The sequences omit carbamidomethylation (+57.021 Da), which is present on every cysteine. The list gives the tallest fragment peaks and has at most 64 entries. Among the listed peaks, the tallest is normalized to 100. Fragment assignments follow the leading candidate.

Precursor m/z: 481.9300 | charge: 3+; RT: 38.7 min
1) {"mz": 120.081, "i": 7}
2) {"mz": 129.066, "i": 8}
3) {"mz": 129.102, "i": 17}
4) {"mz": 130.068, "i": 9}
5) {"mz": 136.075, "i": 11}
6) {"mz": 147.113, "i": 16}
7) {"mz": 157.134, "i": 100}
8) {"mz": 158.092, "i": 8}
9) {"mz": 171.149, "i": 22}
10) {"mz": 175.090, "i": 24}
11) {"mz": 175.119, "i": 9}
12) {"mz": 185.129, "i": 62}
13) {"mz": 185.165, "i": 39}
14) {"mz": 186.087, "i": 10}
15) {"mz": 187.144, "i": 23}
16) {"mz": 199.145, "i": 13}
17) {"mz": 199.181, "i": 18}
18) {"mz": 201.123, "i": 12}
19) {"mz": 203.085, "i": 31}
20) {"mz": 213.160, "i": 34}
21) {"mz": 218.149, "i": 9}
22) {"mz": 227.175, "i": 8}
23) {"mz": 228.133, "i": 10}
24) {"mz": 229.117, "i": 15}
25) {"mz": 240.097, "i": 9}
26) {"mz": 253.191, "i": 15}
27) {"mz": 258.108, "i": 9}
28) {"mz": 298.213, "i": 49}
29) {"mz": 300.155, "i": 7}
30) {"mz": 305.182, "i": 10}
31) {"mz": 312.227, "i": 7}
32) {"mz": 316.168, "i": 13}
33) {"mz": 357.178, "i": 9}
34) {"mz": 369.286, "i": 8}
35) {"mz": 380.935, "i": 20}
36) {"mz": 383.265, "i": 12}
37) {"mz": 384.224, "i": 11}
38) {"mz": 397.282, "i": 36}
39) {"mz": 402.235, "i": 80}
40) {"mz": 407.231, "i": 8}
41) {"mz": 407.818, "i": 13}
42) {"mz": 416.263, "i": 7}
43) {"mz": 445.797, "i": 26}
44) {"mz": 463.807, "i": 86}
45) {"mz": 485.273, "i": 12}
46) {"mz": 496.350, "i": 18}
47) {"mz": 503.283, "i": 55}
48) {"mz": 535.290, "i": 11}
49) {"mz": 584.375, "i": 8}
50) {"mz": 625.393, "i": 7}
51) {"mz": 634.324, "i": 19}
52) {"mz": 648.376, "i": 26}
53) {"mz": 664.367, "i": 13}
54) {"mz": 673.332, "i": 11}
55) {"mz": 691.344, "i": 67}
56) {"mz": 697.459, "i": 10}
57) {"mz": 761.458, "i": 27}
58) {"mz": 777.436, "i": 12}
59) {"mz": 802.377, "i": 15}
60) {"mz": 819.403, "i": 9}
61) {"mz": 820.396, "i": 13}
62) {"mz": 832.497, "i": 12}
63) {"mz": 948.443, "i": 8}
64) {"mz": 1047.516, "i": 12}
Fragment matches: y1 +K = 147.11, y2 +A = 218.15, y3 +S = 305.18, y4 +P = 402.24, y5 +T = 503.28, y6 +M = 634.32, y7 +G = 691.34, y8 +Q = 819.40, y9 +Q(+0.98) = 948.44, y10 +V = 1047.52, b2 +AL = 185.13, b3 +I = 298.21, b4 +V = 397.28, b5 +V = 496.35, b6 +Q(+0.98) = 625.39, y1-H2O = 129.10, y2-NH3 = 201.12, y4-H2O = 384.22, y5-H2O = 485.27, y7-H2O = 673.33, y8-NH3 = 802.38, a2 = 157.13, a4 = 369.29, int(QG-CO) = 158.09, int(VV-CO) = 171.15, int(IV-CO) = 185.17, int(QG) = 186.09, int(VV) = 199.15, int(LI-CO) = 199.18, int(IV) = 213.16, int(LI) = 227.18, int(VQ(+0.98)) = 229.12, int(Q(+0.98)Q) = 258.11, int(IVV) = 312.23, int(VQ(+0.98)Q) = 357.18
Rank 1: ALIVVQ(+0.98)QGMTPSAK (prob. 85%); or anything else (prob. 15%)
PTMs: deamidation on Q6
Chemical formula: C63H110N16O20S
Monoisotopic mass: 1442.7803 Da
Precursor mass error: -8.4 ppm
Protein: DNA-directed RNA polymerases I, II, and III subunit RPABC1 (POLR2E, P19388)
Protein positions: 102-115
Measured neutral mass: 1442.768 Da
Order not fixed by the main ion series: A1-L2

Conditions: The sample was taken from Homo sapiens. Protein cleavage by trypsin. Peptide fragmentation: HCD.